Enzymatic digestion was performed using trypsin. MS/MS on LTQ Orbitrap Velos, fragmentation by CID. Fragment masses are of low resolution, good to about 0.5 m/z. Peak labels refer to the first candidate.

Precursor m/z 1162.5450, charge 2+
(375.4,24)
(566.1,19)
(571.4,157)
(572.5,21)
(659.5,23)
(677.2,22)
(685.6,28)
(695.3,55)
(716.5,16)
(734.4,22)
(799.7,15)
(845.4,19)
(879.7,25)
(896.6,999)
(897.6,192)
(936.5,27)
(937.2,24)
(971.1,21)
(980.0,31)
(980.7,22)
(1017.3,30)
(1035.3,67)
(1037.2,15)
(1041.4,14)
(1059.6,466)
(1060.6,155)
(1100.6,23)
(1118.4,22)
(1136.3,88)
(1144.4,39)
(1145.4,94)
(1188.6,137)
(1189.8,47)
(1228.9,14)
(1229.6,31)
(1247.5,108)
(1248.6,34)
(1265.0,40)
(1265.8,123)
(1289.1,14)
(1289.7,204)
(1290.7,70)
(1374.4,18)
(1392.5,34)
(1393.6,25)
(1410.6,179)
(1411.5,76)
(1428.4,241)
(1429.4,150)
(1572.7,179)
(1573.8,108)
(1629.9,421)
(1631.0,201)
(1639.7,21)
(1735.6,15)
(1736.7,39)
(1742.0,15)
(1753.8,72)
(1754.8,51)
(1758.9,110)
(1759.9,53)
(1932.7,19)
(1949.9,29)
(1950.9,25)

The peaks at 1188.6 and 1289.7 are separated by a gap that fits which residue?
The peaks are 101.1 apart, matching threonine (T) with residue mass 101.0.

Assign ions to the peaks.
375.4 y(3) +ISR; 571.4 y(5) +PV; 685.6 y(6) +N; 896.6 y(8) +PN; 1059.6 y(9) +Y; 1188.6 y(10) +E; 1289.7 y(11) +T; 1572.7 y(13) +PW; 1629.9 y(14) +G; 1758.9 y(15) +E; 936.5 y(16)^2 +L; 980.0 y(17)^2 +S; 695.3 b(6); 1639.7 b(14); 1753.8 b(15) +N; 1949.9 b(17) +PV; 971.1 y(17)-H2O^2; 734.4 b(7)-H2O; 1247.5 b(11)-H2O; 1410.6 b(12)-H2O; 1736.7 b(15)-NH3; 572.5 y(5) M+1; 897.6 y(8) M+1; 1060.6 y(9) M+1; 1189.8 y(10) M+1; 1290.7 y(11) M+1; 1411.5 b(12)-H2O M+1; 1573.8 y(13) M+1; 1631.0 y(14) M+1; 1754.8 b(15) M+1; 1759.9 y(15) M+1; 1950.9 b(17) M+1

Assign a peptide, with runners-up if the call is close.
* YSDSLEGPWTEYPNNPVISR | very strong, 99%

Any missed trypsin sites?
Zero.

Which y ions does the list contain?
y3, y5, y6, y8, y9, y10, y11, y13, y14, y15, y16 and y17.